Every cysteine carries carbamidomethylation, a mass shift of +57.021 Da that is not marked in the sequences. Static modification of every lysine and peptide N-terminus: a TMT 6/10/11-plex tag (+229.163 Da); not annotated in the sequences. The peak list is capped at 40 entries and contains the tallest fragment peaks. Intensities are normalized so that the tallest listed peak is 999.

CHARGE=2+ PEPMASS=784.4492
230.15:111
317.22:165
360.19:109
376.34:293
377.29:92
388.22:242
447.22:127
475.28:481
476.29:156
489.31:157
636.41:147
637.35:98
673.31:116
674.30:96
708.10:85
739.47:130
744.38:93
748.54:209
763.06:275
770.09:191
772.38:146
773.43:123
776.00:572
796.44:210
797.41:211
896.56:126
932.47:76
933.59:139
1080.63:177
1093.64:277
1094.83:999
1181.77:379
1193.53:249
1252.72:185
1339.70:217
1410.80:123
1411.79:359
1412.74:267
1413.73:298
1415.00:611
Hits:
1) SASPTVCFLK (99%)
Formula: C65[13C]8H120N14[15N]2O19S
Theoretical neutral mass: 1566.8845 Da
Precursor mass error: -0.4 ppm
Share of listed intensity explained: 32%
Bond coverage: 8 of 9
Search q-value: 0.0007
Taxon: Homo sapiens
Neutral mass: 1566.884 Da
Stretches of unproven order: P4-T5
Fragment assignments: b1 (317.22), a2 (360.19), y1 (376.34), y1 13C (377.29), b2 (388.22), a3 (447.22), b3 (475.28), b3 13C (476.29), y2 (489.31), y3 (636.41), b5 (673.31), a6 (744.38), b6 (772.38), y4 (796.44), b7 (932.47), y7 (1093.64)

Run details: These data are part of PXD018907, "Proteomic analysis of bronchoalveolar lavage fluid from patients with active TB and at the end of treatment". Sample organism: Homo sapiens. The sample: material: bronchoalveolar lavage fluid supernatant; mixed groups: active TB pretreatment and end of treatment in one TMT set; extract: albumin and IgG depleted, C18 StageTip fractionated peptides; fraction: fraction 7. Digestion protease: trypsin. Spectra were recorded on Orbitrap Fusion Lumos using CID fragmentation. Fragment tolerance: 0.5 m/z.